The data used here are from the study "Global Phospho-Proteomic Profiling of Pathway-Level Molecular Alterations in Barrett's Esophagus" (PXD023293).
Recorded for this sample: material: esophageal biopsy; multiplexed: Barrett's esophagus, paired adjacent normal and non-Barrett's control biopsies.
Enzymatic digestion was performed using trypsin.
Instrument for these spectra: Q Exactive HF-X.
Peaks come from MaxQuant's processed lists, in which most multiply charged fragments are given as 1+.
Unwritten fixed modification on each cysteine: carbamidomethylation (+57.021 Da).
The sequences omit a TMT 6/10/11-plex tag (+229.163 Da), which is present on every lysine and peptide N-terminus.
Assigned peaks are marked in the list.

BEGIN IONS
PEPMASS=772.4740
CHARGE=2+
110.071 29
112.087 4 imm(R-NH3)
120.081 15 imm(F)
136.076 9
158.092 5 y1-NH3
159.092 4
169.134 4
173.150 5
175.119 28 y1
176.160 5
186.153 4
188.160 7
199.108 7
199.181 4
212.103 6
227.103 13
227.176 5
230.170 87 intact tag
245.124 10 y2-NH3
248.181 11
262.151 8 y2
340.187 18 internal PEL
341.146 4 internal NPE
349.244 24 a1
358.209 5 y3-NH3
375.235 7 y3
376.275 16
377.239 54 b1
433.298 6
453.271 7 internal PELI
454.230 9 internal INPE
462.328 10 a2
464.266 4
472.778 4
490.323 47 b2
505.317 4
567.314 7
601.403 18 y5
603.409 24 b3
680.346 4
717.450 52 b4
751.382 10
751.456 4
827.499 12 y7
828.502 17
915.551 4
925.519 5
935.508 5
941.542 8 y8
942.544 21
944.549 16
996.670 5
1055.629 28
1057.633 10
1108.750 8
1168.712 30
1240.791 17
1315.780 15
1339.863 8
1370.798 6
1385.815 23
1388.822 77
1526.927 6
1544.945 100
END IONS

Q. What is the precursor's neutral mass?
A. 1542.933 Da, where the mass equals 2 times (m/z − 1.00728).

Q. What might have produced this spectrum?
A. FLINPELIISR
ID confidence: high